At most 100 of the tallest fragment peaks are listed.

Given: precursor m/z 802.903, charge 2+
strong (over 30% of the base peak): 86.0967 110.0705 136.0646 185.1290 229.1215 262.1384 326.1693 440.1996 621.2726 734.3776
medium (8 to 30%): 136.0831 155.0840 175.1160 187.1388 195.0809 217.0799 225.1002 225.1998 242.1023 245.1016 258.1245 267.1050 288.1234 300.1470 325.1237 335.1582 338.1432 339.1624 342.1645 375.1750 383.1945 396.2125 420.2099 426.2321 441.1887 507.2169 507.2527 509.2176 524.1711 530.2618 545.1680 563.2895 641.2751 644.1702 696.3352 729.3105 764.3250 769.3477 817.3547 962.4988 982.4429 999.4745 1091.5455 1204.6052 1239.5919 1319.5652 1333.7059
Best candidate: LADTLEEVLNSSADK - likely, 70%
Neutral mass: 1603.791 Da
Annotation:
  86.0967 Imm-L/I
  262.1384 y2
  185.1290 b2
  734.3776 y7
  621.2726 y6
  420.2099 y4
  383.1945 b4-H2O
  1204.6052 y11

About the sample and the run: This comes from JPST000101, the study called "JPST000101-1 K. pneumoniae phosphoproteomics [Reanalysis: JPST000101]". Sample: Klebsiella pneumoniae. Conditions of this sample: extract: phosphopeptide enrichment. Proteins were proteolysed with trypsin. Mass spectrometer used: TripleTOF 5600.